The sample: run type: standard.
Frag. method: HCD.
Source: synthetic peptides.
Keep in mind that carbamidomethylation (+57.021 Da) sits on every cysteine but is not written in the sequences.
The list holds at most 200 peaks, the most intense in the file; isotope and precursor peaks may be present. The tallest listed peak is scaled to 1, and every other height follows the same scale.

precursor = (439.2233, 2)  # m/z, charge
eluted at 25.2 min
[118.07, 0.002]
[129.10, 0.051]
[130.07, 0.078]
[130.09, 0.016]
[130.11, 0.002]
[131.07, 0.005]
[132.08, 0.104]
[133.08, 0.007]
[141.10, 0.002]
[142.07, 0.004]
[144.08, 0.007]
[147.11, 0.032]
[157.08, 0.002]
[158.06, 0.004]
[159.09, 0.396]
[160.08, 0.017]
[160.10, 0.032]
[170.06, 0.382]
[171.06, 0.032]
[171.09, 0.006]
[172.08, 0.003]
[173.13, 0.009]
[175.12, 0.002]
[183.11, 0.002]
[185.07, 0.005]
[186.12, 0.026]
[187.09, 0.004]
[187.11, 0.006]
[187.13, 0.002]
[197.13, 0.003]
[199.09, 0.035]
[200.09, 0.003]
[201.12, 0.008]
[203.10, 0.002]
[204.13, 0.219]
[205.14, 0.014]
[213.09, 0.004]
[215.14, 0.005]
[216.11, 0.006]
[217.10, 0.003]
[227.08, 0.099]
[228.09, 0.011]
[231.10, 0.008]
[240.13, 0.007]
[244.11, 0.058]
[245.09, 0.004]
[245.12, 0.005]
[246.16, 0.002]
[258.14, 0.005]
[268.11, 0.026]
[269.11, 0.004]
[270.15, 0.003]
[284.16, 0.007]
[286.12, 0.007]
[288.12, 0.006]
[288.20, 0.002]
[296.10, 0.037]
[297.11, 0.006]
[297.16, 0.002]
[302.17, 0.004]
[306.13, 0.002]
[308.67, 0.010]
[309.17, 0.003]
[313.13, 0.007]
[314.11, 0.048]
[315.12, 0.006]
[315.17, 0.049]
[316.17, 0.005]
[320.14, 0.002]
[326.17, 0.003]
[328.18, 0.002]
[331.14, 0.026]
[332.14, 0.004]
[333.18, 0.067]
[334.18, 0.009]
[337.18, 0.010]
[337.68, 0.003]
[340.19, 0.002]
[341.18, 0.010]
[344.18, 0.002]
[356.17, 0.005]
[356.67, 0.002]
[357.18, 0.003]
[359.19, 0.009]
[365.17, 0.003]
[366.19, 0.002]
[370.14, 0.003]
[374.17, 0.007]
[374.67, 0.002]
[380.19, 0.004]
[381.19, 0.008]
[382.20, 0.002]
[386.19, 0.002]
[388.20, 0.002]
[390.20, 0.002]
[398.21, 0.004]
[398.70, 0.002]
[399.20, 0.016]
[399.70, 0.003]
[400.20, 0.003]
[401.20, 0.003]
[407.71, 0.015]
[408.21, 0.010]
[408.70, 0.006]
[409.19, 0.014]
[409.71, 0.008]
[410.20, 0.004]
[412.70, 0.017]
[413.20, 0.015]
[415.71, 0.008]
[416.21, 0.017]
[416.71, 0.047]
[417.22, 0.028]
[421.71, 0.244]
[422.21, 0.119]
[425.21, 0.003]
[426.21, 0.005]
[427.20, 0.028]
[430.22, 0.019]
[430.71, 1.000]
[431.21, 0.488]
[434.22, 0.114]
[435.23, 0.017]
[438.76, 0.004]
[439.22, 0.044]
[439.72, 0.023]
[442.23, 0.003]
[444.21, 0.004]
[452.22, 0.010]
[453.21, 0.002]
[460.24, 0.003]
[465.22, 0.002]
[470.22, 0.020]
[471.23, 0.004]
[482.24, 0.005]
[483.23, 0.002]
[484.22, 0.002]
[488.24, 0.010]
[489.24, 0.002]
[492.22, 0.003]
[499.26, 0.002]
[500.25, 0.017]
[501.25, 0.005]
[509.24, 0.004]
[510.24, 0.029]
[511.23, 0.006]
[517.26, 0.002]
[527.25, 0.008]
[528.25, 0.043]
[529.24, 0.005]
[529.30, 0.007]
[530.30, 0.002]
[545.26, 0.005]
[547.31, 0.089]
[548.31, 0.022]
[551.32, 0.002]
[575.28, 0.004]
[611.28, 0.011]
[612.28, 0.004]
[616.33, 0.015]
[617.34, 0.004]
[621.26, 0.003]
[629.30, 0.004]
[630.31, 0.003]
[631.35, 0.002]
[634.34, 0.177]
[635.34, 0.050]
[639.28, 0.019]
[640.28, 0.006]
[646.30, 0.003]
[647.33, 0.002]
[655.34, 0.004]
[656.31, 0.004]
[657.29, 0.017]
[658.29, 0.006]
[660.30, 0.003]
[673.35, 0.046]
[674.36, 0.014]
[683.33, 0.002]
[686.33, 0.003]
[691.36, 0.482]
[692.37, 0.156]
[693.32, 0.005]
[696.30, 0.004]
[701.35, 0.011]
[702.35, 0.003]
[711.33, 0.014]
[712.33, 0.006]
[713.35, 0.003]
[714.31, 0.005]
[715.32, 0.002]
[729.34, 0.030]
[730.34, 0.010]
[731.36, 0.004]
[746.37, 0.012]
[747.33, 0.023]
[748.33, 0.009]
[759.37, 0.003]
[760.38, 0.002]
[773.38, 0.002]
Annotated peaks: {"430.71": "p-NH3++", "431.21": "internal-SLTE", "691.36": "y7", "159.09": "immonium W", "204.13": "y2", "634.34": "y6", "692.37": "y7 isotope", "434.22": "y4", "547.31": "y5", "333.18": "y3", "244.11": "b2", "129.10": "y1-H2O", "635.34": "y6 isotope", "315.17": "y3-H2O", "673.35": "y7-H2O", "439.22": "p++", "147.11": "y1", "160.10": "immonium W isotope", "331.14": "b3", "186.12": "y2-H2O", "439.72": "p++ isotope", "548.31": "y5 isotope", "430.22": "p-H2O++", "435.23": "y4 isotope", "416.21": "y4-H2O", "130.09": "y1-NH3", "616.33": "y6-H2O", "674.36": "y7-H2O isotope", "205.14": "y2 isotope", "308.67": "y6-H2O++", "337.18": "y7-H2O++", "334.18": "y3 isotope", "359.19": "internal-GSLT", "173.13": "internal-SL-CO", "201.12": "internal-SL", "231.10": "internal-TE", "240.13": "internal-GSL-H2O", "284.16": "internal-SLT-H2O", "529.30": "y5-H2O", "313.13": "b3-H2O", "216.11": "a2", "187.11": "y2-NH3", "288.12": "internal-TEG", "215.14": "internal-LT", "258.14": "internal-GSL", "316.17": "y3-H2O isotope", "426.21": "b4-H2O", "302.17": "internal-SLT", "617.34": "y6-H2O isotope", "213.09": "internal-TE-H2O", "326.17": "internal-LTE-H2O", "337.68": "y7-H2O++ isotope", "309.17": "y6-H2O++ isotope", "197.13": "internal-LT-H2O", "401.20": "internal-LTEG", "530.30": "y5-H2O isotope", "130.11": "y1-H2O isotope", "344.18": "internal-LTE", "183.11": "internal-SL-H2O", "203.10": "internal-TE-CO", "187.13": "y2-H2O isotope"}
Top candidate: WGSLTEGK, near certain, 99%
Mods: none; Monoisotopic mass: 876.4341 Da; Share of listed intensity explained: 65%; Bond coverage: 7 of 7; Precursor neutral mass: 876.432 Da; Order not shown by the fragments: none